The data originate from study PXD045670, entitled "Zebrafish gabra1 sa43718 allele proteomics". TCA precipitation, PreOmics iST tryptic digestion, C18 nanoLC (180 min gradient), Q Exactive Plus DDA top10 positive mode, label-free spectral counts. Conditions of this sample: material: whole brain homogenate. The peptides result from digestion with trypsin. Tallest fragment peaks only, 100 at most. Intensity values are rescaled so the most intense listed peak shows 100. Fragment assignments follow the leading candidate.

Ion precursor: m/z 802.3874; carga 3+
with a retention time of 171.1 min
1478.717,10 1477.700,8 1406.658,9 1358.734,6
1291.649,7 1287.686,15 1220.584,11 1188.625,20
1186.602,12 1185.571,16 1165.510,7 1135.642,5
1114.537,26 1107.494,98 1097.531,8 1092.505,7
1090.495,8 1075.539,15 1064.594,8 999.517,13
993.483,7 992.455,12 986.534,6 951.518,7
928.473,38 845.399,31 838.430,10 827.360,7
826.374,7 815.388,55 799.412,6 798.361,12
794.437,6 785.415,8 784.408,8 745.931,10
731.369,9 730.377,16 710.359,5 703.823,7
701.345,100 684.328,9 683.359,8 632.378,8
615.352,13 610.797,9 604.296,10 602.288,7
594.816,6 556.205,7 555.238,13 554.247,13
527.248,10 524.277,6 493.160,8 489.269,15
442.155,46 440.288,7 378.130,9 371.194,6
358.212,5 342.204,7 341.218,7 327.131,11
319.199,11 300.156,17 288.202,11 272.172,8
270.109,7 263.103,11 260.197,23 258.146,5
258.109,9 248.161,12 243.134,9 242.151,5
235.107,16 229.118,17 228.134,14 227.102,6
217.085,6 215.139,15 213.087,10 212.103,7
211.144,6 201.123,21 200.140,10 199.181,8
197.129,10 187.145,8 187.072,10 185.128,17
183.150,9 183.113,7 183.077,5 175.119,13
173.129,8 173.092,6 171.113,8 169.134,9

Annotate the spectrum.
y(2) 260.197
y(4) 489.269
y(5) 604.296
y(6) 701.345
y(7) 815.388
y(8) 928.473
y(9) 999.517
y(10) 1114.537
y(11) 1185.571
b(3) 358.212
b(6) 615.352
b(7) 730.377
b(8) 845.399
b(9) 992.455
b(10) 1107.494
b(10)^2 554.247
b(11) 1220.584
b(11)^2 610.797
b(13) 1406.658
b(13)^2 703.823
b(14) 1477.700
y(6)-NH3 684.328
y(7)-NH3 798.361
y(10)-NH3 1097.531
b(11)-NH3^2 602.288
int. GL 171.113
int. LA 185.128
int. AD 187.072
int. LN-CO 200.140
int. LD-CO 201.123
int. NP 212.103
int. PD 213.087
int. LN 228.134
int. LD 229.118
int. DF-CO 235.107
int. ADA 258.109
int. SGL 258.146
int. DF 263.103
int. DLA 300.156
int. NPD 327.131
int. LADA 371.194
int. DDF 378.130
int. PDND 442.155
int. PDNDI 555.238

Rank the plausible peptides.
KTQSGLDDFDLADALNPDNDIK, 99%

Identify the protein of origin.
CD99 antigen-like protein 2 (cd99l2, A0A1D5NSB9), residues 114 to 135.

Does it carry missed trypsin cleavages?
1 found, after K1.

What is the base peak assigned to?
What appears at m/z 701.345 is y(6), namely the last 6 residues (PDNDIK), charge 1+.